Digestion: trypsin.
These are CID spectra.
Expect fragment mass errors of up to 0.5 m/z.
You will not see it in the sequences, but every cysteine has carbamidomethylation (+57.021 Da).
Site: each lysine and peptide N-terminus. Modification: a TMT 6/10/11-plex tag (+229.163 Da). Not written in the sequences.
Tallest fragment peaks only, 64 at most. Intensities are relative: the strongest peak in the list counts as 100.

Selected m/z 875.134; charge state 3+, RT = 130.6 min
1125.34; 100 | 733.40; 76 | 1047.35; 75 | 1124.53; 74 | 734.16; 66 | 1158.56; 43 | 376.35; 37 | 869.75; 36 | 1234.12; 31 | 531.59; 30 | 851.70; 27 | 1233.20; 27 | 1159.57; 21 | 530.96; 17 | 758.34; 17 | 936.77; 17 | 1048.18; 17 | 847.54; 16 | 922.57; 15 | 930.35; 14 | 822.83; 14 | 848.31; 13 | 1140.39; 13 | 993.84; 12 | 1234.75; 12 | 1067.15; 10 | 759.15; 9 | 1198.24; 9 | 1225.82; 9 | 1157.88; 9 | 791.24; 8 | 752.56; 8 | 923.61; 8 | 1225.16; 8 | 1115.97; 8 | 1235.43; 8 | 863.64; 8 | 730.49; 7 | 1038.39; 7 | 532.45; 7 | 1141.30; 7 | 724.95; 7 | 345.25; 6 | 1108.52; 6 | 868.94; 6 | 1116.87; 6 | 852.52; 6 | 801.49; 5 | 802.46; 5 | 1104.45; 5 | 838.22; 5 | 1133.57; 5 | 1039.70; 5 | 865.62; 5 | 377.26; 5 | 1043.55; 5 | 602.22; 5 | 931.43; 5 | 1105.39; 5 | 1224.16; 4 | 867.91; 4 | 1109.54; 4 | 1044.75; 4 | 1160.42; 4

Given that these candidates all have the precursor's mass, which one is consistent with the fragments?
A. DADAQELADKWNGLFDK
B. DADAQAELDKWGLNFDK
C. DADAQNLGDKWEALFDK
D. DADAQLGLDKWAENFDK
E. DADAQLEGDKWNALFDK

B

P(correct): 99%
Peaks accounted for: b1+ = 345.25; y1+ = 376.35; y1+ isotope = 377.26; b4+ = 602.22; b5+ = 730.49; y8++ = 733.40; y4+ = 752.56; b10++ = 758.34; y9++ = 791.24; b6+ = 801.49; y10++ or y5-H2O+ = 847.54; b11++ = 851.70; y5+ = 865.62; y6+ = 922.57; y6+ isotope = 923.61; b7+ = 930.35; b7+ isotope = 931.43; b13++ = 936.77; b14++ = 993.84; b8+ = 1043.55; y14++ = 1047.35; b15++ = 1067.15; y7+ = 1108.52; y7+ isotope = 1109.54; b16++ = 1124.53; y16++ = 1140.39; b9+ = 1158.56; b9+ isotope = 1159.57